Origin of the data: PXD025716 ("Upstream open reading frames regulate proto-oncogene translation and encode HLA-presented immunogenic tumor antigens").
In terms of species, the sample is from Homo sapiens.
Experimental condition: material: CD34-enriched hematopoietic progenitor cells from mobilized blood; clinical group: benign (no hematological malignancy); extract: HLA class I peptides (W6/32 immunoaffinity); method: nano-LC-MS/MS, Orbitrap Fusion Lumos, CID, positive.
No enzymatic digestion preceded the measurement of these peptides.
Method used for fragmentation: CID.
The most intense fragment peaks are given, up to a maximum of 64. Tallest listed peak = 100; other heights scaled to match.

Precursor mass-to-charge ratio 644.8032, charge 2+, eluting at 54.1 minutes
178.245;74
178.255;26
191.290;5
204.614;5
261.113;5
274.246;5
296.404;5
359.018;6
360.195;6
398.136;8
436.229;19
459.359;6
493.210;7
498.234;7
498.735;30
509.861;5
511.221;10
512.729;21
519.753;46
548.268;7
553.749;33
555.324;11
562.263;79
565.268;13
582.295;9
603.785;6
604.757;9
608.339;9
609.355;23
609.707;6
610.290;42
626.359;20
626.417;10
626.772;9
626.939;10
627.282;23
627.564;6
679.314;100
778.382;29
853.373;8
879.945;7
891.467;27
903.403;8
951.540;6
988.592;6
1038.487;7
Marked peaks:
| m/z | ion |
|---|---|
| 436.229 | y3 +NRF |
| 565.268 | y4 +E |
| 679.314 | y5 +N |
| 778.382 | y6 +V |
| 891.467 | y7 +L |
| 519.753 | y8(2+) +M(ox) |
| 398.136 | b3 +SYM(ox) |
| 511.221 | b4 +L |
| 610.290 | b5 +V |
| 853.373 | b7 +NE |
| 562.263 | b9(2+) +NR |
| 493.210 | b4-18 |
| 553.749 | b9-17(2+) |
| 582.295 | a5 |
| 360.195 | int(M(ox)LV) |
Possible sequences:
1. SYM(ox)LVNENRF - 99%
Modified residues: oxidation on M3
Molecular formula: C56H85N15O18S
Backbone bonds with an ion: 7 of 9
Protein's organism: Homo sapiens
Precursor neutral mass: 1287.592 Da
Order not shown by the fragments: S1-Y2, N8-R9